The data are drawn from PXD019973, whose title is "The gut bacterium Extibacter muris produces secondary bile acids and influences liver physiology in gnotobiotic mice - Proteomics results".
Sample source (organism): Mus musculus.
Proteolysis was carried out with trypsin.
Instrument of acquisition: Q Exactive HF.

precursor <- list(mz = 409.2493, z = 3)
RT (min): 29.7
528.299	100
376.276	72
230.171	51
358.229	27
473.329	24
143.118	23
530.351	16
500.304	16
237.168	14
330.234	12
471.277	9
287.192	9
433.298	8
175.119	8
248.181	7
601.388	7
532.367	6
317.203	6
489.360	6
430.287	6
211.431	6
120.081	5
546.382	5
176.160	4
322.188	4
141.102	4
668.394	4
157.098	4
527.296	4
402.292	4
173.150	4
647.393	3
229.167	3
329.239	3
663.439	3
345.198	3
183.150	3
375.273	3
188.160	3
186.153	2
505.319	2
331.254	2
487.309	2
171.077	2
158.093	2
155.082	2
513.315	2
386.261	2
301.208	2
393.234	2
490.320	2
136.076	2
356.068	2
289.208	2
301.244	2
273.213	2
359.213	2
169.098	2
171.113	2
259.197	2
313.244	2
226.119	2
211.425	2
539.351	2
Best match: [TMT6plex]-GAP[Oxidation]GPAGPK[TMT6plex]
Confidence: 0.90
Formula: C49[13C]8H94N12[15N]2O15 | Calculated monoisotopic mass: 1224.7232 Da | Mass error: +2.3 ppm | Share of listed intensity explained: 68% | Protein: Collagen alpha-1(I) chain (Col1a1, P11087) | Species: Mus musculus | Observed mass: 1224.726 Da | Order taken from the database: none
Annotated peaks:
376.276,y1+
473.329,y2+
237.168,y2++
530.351,y3+
601.388,y4+
287.192,b1+
358.229,b2+
471.277,b3+
528.299,b4+
259.197,a1+
330.234,a2+
500.304,a4+
141.102,int. PA-CO
155.082,int. GP
169.098,int. PA
171.077,int. P[Oxidation]G
226.119,int. GPA
230.171,intact tag